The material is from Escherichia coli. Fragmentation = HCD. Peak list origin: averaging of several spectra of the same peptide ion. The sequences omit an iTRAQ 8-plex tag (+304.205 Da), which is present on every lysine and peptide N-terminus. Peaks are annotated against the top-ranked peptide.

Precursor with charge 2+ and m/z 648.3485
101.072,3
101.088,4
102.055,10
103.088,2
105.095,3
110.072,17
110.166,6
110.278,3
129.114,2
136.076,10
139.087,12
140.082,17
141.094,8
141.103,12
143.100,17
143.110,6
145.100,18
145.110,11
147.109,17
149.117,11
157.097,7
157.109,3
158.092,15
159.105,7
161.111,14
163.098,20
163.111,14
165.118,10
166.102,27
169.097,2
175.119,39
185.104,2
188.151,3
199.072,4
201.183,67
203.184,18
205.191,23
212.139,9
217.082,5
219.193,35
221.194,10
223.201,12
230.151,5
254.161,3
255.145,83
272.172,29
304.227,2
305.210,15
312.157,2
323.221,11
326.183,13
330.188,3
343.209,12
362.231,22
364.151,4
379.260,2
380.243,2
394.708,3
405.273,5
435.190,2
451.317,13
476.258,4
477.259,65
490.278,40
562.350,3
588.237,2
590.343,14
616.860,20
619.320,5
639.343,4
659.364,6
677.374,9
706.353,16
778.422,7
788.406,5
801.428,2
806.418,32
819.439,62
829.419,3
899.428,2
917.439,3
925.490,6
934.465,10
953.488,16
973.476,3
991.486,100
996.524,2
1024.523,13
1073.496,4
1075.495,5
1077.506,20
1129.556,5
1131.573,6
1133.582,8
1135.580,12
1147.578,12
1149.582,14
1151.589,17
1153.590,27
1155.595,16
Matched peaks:
- 175.12: y1
- 272.17: y2
- 343.21: y3
- 490.28: y4
- 619.32: y5
- 706.35: y6
- 819.44: y7
- 934.47: y8
- 362.23: b1
- 477.26: b2
- 590.34: b3
- 677.37: b4
- 806.42: b5
- 953.49: b6
- 1024.52: b7
- 157.11: y1-H2O
- 158.09: y1-NH3
- 254.16: y2-H2O
- 255.15: y2-NH3
- 326.18: y3-NH3
- 801.43: y7-H2O
- 917.44: y8-NH3
- 659.36: b4-H2O
- 788.41: b5-H2O
- 562.35: a3
- 778.42: a5
- 925.49: a6
- 996.52: a7
- 639.34: prec-H2O 2+
- 364.15: int SEF
- 435.19: int SEFA
- 102.06: imm(E)
- 129.11: imm(R)
- 305.21: tag ion
Ranked matches:
* GDISEFAPR - 0.99
Monoisotopic mass: 1294.6824 Da | Matched intensity: 42% | Taxon: Escherichia coli